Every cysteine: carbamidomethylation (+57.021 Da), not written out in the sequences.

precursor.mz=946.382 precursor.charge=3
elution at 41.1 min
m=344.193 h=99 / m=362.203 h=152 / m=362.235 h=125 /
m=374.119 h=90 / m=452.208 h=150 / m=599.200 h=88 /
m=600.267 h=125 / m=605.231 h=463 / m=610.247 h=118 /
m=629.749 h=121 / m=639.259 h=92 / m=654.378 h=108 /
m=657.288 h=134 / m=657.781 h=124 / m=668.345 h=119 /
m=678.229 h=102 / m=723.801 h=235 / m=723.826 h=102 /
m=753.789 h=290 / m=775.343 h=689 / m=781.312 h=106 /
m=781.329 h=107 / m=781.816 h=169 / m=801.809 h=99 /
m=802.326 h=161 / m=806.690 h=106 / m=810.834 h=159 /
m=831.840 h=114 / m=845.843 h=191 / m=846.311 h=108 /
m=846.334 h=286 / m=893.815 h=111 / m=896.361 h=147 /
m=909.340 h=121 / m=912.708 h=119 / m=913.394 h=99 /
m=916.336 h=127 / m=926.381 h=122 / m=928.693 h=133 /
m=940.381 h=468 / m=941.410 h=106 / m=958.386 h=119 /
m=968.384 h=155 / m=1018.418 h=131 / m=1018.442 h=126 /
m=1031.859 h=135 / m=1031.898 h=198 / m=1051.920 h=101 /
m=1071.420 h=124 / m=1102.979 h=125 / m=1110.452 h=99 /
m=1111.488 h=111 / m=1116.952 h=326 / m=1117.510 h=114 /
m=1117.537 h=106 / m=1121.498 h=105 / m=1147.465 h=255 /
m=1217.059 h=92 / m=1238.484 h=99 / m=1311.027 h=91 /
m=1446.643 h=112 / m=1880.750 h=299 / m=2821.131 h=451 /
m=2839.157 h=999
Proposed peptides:
1) EAQRDY[+79.9663]LDFLDDEEDQGIY[+79.9663]QSK, confident, 99%
Modifications: phosphorylation on Y6 and phosphorylation on Y19; Calculated monoisotopic mass: 2836.1154 Da; Explained intensity: 43%; Backbone bonds with an ion: 11 of 21; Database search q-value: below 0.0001
Assignments:
344.193	y3-H2O
362.203	y3
374.119	DEE internal
452.208	y7^2
600.267	b5
605.231	y4
629.749	y10-H2O^2
657.288	b10-H2O^2
657.781	b10-NH3^2
723.801	b11^2
753.789	y12^2
775.343	y6
781.312	b12^2
781.816	b12^2 M+1
801.809	y13-NH3^2
845.843	b13^2
940.381	p-H2O^3
1018.418	y8
1031.898	b16^2
1071.420	b8
1116.952	b18^2
1147.465	y9
1238.484	b19^2

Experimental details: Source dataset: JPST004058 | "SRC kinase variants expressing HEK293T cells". The sample was prepared from Homo sapiens. Recorded for this sample: strain: HEK293T; material: cell lysate; extract: TiO2 phosphopeptide enrichment. Peptides were generated by digestion with trypsin.